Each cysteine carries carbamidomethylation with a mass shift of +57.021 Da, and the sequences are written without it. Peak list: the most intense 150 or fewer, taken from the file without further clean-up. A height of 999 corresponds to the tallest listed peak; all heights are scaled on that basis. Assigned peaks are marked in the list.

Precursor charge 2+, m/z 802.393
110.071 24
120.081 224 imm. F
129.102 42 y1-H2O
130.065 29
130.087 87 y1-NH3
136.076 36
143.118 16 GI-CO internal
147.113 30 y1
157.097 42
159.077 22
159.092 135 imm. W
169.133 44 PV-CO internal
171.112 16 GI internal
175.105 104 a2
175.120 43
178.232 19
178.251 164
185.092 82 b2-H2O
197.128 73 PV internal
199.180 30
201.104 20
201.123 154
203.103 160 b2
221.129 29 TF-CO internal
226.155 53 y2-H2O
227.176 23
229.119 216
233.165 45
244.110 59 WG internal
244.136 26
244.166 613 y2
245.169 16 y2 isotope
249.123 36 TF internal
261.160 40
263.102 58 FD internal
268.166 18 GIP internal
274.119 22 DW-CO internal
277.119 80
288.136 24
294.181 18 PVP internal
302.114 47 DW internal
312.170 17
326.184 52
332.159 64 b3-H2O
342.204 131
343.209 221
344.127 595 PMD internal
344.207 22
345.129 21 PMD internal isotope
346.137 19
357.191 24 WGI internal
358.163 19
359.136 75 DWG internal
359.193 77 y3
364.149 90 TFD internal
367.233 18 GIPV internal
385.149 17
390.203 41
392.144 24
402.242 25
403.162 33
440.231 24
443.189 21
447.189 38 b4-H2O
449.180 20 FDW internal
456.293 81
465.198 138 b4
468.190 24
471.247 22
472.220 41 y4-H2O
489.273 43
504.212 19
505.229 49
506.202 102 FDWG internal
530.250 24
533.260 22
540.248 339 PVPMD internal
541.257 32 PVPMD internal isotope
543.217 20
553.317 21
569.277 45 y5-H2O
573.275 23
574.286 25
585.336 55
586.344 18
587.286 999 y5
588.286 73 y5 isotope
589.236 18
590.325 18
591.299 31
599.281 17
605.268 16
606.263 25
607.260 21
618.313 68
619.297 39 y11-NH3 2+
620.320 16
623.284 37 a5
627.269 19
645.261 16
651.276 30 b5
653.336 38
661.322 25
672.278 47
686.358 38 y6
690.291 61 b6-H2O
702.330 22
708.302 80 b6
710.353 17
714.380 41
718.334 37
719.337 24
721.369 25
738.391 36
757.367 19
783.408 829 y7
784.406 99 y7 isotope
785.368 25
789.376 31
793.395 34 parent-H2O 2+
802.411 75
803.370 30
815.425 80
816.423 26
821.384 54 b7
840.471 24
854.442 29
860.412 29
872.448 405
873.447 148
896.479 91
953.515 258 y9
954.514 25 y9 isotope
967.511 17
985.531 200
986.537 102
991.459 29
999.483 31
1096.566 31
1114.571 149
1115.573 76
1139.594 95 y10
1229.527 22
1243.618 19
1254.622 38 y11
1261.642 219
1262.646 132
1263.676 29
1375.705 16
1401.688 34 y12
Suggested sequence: TTFDWGIPVPMDPK, probability 99%
Explained intensity: 58%
Order not fixed by the main ion series: P10-M11
Apparently also in the isolation window: DLIFEIGTEEIPAR/2 at m/z 801.92, with y1 175.120, b2 229.119, b3 342.204, y3 343.209, y4 456.293, b4 489.273, y5 585.336, b5 618.313, y6 714.380, y7 815.425, y8 872.448, y9 985.531, y10 1114.571, y11 1261.642

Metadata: This one is from Moorella thermoacetica ATCC 39073. Recorded for this sample: strain: ATCC 39073. Digested with trypsin. Data were collected with HCD fragmentation on Orbitrap Fusion Lumos.